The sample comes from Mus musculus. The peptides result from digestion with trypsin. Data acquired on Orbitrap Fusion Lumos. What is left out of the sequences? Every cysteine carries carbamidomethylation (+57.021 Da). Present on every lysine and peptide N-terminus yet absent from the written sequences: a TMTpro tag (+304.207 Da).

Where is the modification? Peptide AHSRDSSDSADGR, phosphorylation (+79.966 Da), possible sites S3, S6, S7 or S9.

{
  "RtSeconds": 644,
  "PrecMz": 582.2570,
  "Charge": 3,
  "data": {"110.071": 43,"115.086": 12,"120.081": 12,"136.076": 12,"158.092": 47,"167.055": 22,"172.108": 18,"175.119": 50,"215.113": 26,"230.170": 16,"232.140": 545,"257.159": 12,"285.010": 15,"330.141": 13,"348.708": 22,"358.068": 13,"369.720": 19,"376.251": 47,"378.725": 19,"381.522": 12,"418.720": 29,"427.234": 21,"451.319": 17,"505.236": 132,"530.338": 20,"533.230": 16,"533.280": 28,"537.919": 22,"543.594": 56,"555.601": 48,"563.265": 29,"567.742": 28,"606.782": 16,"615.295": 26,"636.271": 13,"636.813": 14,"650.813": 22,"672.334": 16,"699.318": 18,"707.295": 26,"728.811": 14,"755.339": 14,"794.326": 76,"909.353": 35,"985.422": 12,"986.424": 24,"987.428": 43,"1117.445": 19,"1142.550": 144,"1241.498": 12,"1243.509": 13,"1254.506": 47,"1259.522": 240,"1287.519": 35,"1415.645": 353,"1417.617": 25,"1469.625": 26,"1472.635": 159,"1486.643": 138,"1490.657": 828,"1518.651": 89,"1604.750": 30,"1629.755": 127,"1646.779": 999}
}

site: S3 | peptide: AHS[+79.9663]RDSSDSADGR. y10++ at 533.230, y8 at 794.326 and y9 at 909.353: consistent with S3, not with S6. The evidence from y7 at 707.295, y8 at 794.326 and y9 at 909.353 fits S3 and not S7. The assignment to S3 agrees with y5 at 505.236, y8 at 794.326 and y9 at 909.353, while the assignment to S9 does not.

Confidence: 0.99
Interpreted peaks:
H immonium: 110.071
y1-NH3: 158.092
y1: 175.119
y2-NH3: 215.113
y2: 232.140
b2++: 257.159
y3-NH3: 330.141
b4-H3PO4++: 369.720
b1: 376.251
b5-H3PO4++: 427.234
y5: 505.236
y10++: 533.230
y11-H3PO4++: 567.742
b9-H3PO4++: 615.295
y12-H3PO4++: 636.271
b10-H3PO4++: 650.813
y7: 707.295
y8: 794.326
y9: 909.353
b8-H3PO4: 1142.550
b11-H3PO4: 1415.645